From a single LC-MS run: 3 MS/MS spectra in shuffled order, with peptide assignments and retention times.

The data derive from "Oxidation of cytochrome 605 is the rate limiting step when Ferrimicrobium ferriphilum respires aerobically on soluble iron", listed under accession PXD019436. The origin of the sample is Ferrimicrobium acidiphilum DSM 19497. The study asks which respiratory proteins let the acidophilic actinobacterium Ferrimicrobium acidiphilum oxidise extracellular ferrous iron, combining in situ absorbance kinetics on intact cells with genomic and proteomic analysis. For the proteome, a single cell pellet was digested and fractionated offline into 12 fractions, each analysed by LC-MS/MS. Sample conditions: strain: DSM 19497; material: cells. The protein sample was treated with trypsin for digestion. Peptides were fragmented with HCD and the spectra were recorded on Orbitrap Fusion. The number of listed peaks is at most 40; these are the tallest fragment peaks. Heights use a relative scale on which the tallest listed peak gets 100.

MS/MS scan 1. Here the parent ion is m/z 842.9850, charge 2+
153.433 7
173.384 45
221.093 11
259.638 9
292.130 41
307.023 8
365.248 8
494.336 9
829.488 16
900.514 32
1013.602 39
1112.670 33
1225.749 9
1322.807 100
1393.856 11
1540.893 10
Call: GYAAPLVIAVIEELAR
Estimated probability: 99%
Identified fragments:
829.488	y7
900.514	y8
1013.602	y9
1112.670	y10
1225.749	y11
1322.807	y12
1393.856	y13
221.093	b2
292.130	b3
494.336	int. PLVIA
Elution time: 56.7 minutes

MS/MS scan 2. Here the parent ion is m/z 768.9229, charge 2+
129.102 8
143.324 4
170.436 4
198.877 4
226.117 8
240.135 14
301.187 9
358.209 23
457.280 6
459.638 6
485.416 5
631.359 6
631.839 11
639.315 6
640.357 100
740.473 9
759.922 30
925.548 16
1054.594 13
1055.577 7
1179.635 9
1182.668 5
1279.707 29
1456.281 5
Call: EKPQQ[Deamidated]GQVLAVGPGK
Estimated probability: 90%
Also possible: EKPQ[Deamidated]QGQVLAVGPGK (5%)
Identified fragments (first sequence):
301.187	y3
358.209	y4
457.280	y5
740.473	y8
925.548	y10
1054.594	y11
1182.668	y12
1279.707	y13
640.357	y13^2
1179.635	b11
129.102	y1-18
631.839	y13-17^2
240.135	b2-18
759.922	parent-18^2
639.315	int. PQQ[Deamidated]GQV
Elution time: 22.7 minutes

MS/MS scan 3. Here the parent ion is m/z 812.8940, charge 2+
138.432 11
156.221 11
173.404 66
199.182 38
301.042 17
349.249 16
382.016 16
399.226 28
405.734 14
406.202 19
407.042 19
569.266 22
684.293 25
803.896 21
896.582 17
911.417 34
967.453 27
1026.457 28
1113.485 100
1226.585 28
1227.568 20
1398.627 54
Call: LIDGISDVQN[Deamidated]YSSGR
Estimated probability: 95%
Identified fragments:
406.202	y4
569.266	y5
684.293	y6
911.417	y8
1026.457	y9
1113.485	y10
1226.585	y11
1398.627	y13
399.226	b4
199.182	a2
803.896	parent-18^2
Elution time: 30.3 minutes